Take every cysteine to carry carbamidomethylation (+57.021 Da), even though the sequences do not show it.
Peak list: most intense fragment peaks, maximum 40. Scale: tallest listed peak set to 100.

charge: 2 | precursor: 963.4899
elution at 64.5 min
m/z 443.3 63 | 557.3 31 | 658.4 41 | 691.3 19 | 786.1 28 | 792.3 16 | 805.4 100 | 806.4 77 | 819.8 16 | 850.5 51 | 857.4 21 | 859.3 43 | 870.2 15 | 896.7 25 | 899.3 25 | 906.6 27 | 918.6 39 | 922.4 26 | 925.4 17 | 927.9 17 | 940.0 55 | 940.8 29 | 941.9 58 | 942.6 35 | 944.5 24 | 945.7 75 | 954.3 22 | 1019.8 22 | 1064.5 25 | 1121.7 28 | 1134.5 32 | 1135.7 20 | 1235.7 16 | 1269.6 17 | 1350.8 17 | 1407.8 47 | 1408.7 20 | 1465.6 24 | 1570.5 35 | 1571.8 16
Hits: {"LIEYGDTDTLFTNPAQK": 0.99}
Modified residues: none
Precursor error: +12.2 ppm
Intensity explained: 49%
Measured neutral mass: 1924.965 Da
Identified fragments:
* 443.3 = y4
* 557.3 = y5
* 658.4 = y6
* 691.3 = b6
* 786.1 = y14++
* 792.3 = b7
* 805.4 = y7
* 850.5 = y15++
* 918.6 = y8
* 954.3 = parent-H2O++
* 1019.8 = y9
* 1121.7 = b10
* 1134.5 = y10
* 1235.7 = y11
* 1350.8 = y12
* 1407.8 = y13
* 1408.7 = y13 iso1
* 1465.6 = b13-H2O
* 1570.5 = y14

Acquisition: Cells washed in phosphate buffer, sonicated, proteins precipitated with 2D Clean-Up kit, resuspended in urea buffer; label-free LC-MS/MS on Orbitrap Fusion. Recorded for this sample: organism: Azotobacter chroococcum; strain: NCIMB 8003; material: cells. Proteolysis: trypsin. Data were collected with CID fragmentation on Orbitrap Fusion. Low-resolution MS/MS; allow 0.5 m/z on fragment masses.